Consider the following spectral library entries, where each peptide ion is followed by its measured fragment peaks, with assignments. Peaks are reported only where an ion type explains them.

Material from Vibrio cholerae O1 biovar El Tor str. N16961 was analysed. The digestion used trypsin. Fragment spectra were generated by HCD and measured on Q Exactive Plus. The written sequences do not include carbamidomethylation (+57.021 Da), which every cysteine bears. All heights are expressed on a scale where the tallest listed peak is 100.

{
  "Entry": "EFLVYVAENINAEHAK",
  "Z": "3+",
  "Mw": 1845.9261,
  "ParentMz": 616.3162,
  "peaks": [[102.055, 10, "a(1)"], [110.071, 8, "Imm-H"], [120.081, 30, "Imm-F"], [129.102, 9, "y(1)-18"], [130.086, 5, "y(1)-17"], [136.075, 77, "Imm-Y"], [143.118, 9, "internal VA-28"], [147.112, 10, "y(1)"], [171.113, 12, "internal VA"], [173.092, 7, "internal AE-28"], [185.165, 24, "internal LV-28"], [200.139, 7, "y(2)-18"], [201.087, 11, "internal AE"], [201.122, 2, "y(2)-17"], [209.103, 6, "internal HA"], [213.159, 17, "internal LV"], [218.149, 9, "y(2)"], [226.082, 3, "internal EN-18"], [228.134, 4, "internal NI"], [233.164, 4, "internal FL-28"], [235.144, 100, "internal VY-28"], [244.092, 5, "internal EN"], [249.123, 80, "a(2)"], [259.107, 17, "b(2)-18"], [261.159, 2, "internal FL"], [263.138, 66, "internal VY"], [277.118, 50, "b(2)"], [300.155, 4, "internal VAE"], [315.130, 13, "internal AEN"], [334.175, 13, "internal YVA"], [338.144, 5, "internal AEH"], [355.208, 31, "y(3)"], [362.205, 9, "a(3)"], [372.191, 46, "b(3)-18"], [376.223, 10, "internal LVY"], [390.201, 18, "b(3)"], [414.196, 4, "internal VAEN"], [428.215, 4, "internal AENI"], [448.732, 4, "y(8)^2+"], [452.189, 4, "internal NAEH"], [463.219, 7, "internal YVAE"], [466.240, 5, "y(4)-18"], [471.259, 18, "b(4)-18"], [475.290, 3, "internal LVYV"], [484.250, 14, "y(4)"], [489.268, 4, "b(4)"], [504.251, 4, "y(9)-18^2+"], [513.255, 3, "y(9)^2+"], [548.770, 14, "y(10)^2+"], [555.289, 20, "y(5)"], [598.306, 8, "y(11)^2+"], [634.318, 6, "b(5)-18"], [651.318, 4, "y(6)-18"], [669.330, 65, "y(6)"], [679.838, 9, "y(12)^2+"], [680.336, 10, "y(12)^2+ iso1"], [729.366, 3, "y(13)^2+"], [782.413, 27, "y(7)"], [896.458, 40, "y(8)"], [1007.492, 6, "y(9)-18"], [1008.478, 9, "y(9)-17"], [1025.498, 37, "y(9)"], [1078.521, 4, "y(10)-18"], [1079.518, 13, "y(10)-17"], [1096.536, 88, "y(10)"], [1195.605, 19, "y(11)"], [1358.665, 7, "y(12)"]]
}
Reliability: 0.99

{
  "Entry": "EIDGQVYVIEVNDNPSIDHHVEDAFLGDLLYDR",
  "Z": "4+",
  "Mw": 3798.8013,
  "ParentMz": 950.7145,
  "peaks": [[101.071, 20, "Imm-Q"], [102.055, 6, "a(1)"], [120.080, 20, "Imm-F"], [136.075, 37, "Imm-Y"], [173.055, 12, "internal DG"], [175.118, 33, "y(1)"], [183.112, 6, "internal SI-18"], [185.163, 13, "internal VI-28"], [186.086, 19, "internal GQ"], [201.122, 10, "internal SI"], [213.158, 12, "internal VI"], [215.138, 100, "a(2)"], [225.122, 23, "b(2)-18"], [228.133, 6, "internal QV"], [229.117, 10, "internal ID"], [235.142, 28, "internal VY-28"], [243.133, 29, "b(2)"], [263.137, 46, "internal VY"], [301.112, 55, "internal DGQ"], [340.149, 21, "b(3)-18"], [342.201, 11, "internal VIE"], [362.205, 12, "internal VYV"], [397.171, 18, "b(4)-18"], [400.180, 19, "internal DGQV"], [414.196, 21, "internal IDGQ"], [453.207, 13, "y(3)"], [505.265, 13, "internal YVIE"], [525.226, 33, "b(5)-18"], [543.238, 11, "b(5)"], [566.288, 13, "y(4)"], [624.294, 35, "b(6)-18"], [642.307, 16, "b(6)"], [679.375, 32, "y(5)"], [794.395, 12, "y(6)"], [851.419, 67, "y(7)"], [900.426, 16, "y(15)^2+"], [904.429, 15, "b(8)"], [946.437, 18, "parent-17^4+"], [964.505, 31, "y(8)"], [1053.508, 15, "y(27)^3+"], [1057.993, 9, "y(18)^2+"], [1106.533, 47, "y(19)^2+"], [1111.556, 15, "y(9)"], [1129.542, 11, "b(10)-17"], [1146.539, 11, "b(10)"], [1154.553, 27, "y(20)-18^2+"], [1163.540, 12, "y(20)^2+"], [1164.044, 22, "y(20)^2+ iso1"], [1182.602, 25, "y(10)"], [1221.047, 12, "y(21)^2+"], [1278.100, 22, "y(22)^2+"], [1297.629, 9, "y(11)"], [1327.630, 23, "y(23)^2+"], [1383.129, 10, "y(24)-18^2+"], [1383.601, 13, "y(24)-17^2+"], [1392.143, 14, "y(24)^2+"], [1392.648, 27, "y(24)^2+ iso1"], [1426.650, 14, "y(12)"], [1448.668, 14, "y(25)^2+"], [1525.718, 10, "y(13)"]]
}
Reliability: 0.90

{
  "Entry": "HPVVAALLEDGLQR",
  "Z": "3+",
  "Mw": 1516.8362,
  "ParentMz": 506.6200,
  "peaks": [[101.071, 8, "Imm-Q"], [102.055, 12, "Imm-E"], [110.071, 59, "Imm-H"], [175.118, 27, "y(1)"], [215.138, 9, "internal LE-28"], [235.119, 13, "b(2)"], [243.134, 9, "internal LE"], [286.146, 9, "y(2)-17"], [303.176, 12, "y(2)"], [316.175, 12, "b(3)-18"], [473.281, 84, "y(4)"], [504.289, 12, "b(5)"], [557.320, 8, "b(6)-18"], [575.326, 98, "b(6)"], [588.305, 81, "y(5)"], [670.401, 13, "b(7)-18"], [688.411, 88, "b(7)"], [699.339, 14, "y(6)-18"], [717.348, 100, "y(6)"], [830.430, 33, "y(7)"]]
}
Reliability: 0.99

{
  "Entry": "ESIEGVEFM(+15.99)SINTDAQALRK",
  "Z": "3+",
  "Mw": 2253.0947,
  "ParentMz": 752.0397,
  "peaks": [[101.071, 9, "Imm-Q"], [102.054, 33, "a(1)"], [104.052, 8, "Imm-M"], [120.080, 57, "Imm-F"], [129.101, 71, "y(1)-18"], [147.112, 19, "y(1)"], [157.096, 10, "internal GV"], [173.128, 22, "internal SI-28"], [187.070, 9, "internal EG"], [189.086, 24, "a(2)"], [199.070, 35, "b(2)-18"], [200.137, 8, "y(3)-17^2+"], [201.123, 9, "internal SI"], [215.137, 10, "internal IE-28"], [217.081, 32, "b(2)"], [229.117, 17, "internal VE"], [243.131, 34, "internal IE"], [268.127, 9, "internal EGV-18"], [286.138, 22, "internal EGV"], [300.152, 24, "internal IEG"], [303.213, 20, "y(2)"], [312.153, 72, "b(3)-18"], [330.164, 8, "b(3)"], [406.140, 9, "internal EFM(+15.99)-18"], [416.296, 8, "y(3)"], [424.149, 10, "internal EFM(+15.99)"], [441.195, 20, "b(4)-18"], [487.332, 22, "y(4)"], [498.216, 28, "b(5)-18"], [597.275, 9, "b(6)-18"], [608.829, 20, "y(11)^2+"], [650.352, 8, "y(12)-64^2+"], [682.348, 19, "y(12)^2+"], [686.425, 47, "y(6)"], [723.879, 20, "y(13)-64^2+"], [755.885, 32, "y(13)^2+"], [788.400, 21, "y(14)-64^2+"], [801.460, 32, "y(7)"], [811.395, 30, "y(14)-18^2+"], [820.398, 34, "y(14)^2+"], [889.441, 7, "y(16)-18^2+"], [898.449, 47, "y(16)^2+"], [902.491, 28, "y(8)"], [954.444, 8, "y(17)-17^2+"], [962.956, 28, "y(17)^2+"], [999.511, 10, "y(9)-17"], [1016.539, 100, "y(9)"], [1054.510, 11, "b(19)^2+"], [1129.621, 22, "y(10)"], [1199.615, 7, "y(11)-17"], [1216.665, 53, "y(11)"], [1363.670, 10, "y(12)"]]
}
Reliability: 0.99

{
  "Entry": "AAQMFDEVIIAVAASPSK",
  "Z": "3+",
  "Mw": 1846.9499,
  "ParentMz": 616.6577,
  "peaks": [[101.071, 28, "Imm-Q"], [115.086, 10, "a(2)"], [120.080, 59, "Imm-F"], [129.102, 13, "y(1)-18"], [234.143, 11, "y(2)"], [271.138, 17, "b(3)"], [331.196, 100, "y(3)"], [400.219, 9, "y(4)-18"], [418.228, 50, "y(4)"], [471.249, 12, "y(5)-18"], [489.265, 48, "y(5)"], [542.292, 11, "y(6)-18"], [560.301, 86, "y(6)"], [659.369, 90, "y(7)"], [730.405, 93, "y(8)"], [793.312, 10, "b(7)"], [843.487, 45, "y(9)"], [892.377, 35, "b(8)"], [956.562, 13, "y(10)"], [1005.466, 34, "b(9)"]]
}
Reliability: 0.99

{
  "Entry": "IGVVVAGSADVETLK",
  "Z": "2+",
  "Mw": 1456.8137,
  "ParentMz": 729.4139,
  "peaks": [[102.055, 8, "Imm-E"], [129.102, 40, "y(1)-18"], [147.113, 8, "y(1)"], [171.112, 23, "b(2)"], [171.148, 8, "internal VV-28"], [199.143, 7, "internal VV"], [256.165, 25, "internal GVV"], [270.180, 65, "b(3)"], [327.202, 10, "internal VVAG"], [341.255, 35, "a(4)"], [355.233, 17, "internal GVVV"], [361.243, 6, "y(3)"], [369.248, 33, "b(4)"], [490.283, 9, "y(4)"], [589.353, 19, "y(5)"], [704.380, 6, "y(6)"], [862.448, 9, "y(8)"], [919.469, 81, "y(9)"], [990.508, 100, "y(10)"], [1089.578, 55, "y(11)"], [1188.633, 17, "y(12)"]]
}
Reliability: 0.99